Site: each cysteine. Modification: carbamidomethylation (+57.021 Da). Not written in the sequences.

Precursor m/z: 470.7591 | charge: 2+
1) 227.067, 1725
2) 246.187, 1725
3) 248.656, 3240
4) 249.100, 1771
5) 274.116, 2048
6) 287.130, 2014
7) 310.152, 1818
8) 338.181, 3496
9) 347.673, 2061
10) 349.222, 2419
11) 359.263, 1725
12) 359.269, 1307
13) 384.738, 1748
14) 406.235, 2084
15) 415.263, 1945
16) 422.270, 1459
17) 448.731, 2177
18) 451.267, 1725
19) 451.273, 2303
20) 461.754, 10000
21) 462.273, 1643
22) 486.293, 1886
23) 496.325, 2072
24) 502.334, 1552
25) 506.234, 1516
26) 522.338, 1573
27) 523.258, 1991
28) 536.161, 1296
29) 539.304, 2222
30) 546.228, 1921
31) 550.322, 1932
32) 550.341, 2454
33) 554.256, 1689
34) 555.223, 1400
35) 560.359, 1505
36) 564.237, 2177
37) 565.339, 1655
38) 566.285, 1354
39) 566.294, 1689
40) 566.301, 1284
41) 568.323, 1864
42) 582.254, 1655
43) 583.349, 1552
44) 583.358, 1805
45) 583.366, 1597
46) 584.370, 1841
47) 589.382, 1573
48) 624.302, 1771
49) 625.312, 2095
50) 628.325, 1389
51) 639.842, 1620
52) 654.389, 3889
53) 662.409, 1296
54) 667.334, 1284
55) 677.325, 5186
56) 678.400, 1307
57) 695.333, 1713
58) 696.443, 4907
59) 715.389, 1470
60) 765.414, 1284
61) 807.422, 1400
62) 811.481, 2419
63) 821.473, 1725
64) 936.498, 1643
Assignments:
ion	m/z
b2-H2O	227.067
internal-LSH	338.181
y3	359.263
y7++	406.235
internal-LSHL	451.267
p-H2O++	461.754
y4	496.325
a5	554.256
b5-H2O	564.237
y5-H2O	565.339
b5	582.254
y5	583.358
b6-H2O	677.325
b6	695.333
y6	696.443
y7	811.481
Peptide candidates:
1) EDLSHLVK [0.99]
Modified residues: none
Formula: C41H69N11O14
Error: +1.2 ppm
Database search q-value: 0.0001
Protein: DUF47 family protein (NEF87_002758, A0ABY6HSZ2)
Precursor neutral mass: 939.504 Da

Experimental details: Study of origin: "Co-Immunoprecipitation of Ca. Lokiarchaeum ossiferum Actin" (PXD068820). The sample under study is from Candidatus Lokiarchaeum ossiferum. Recorded for this sample: material: formaldehyde-crosslinked cell lysate; treatment: anti-Lokiactin antibody pull-down; extract: immunoprecipitation, on-bead digest. The enzyme used for digestion was trypsin. What were the spectra measured on? timsTOF HT.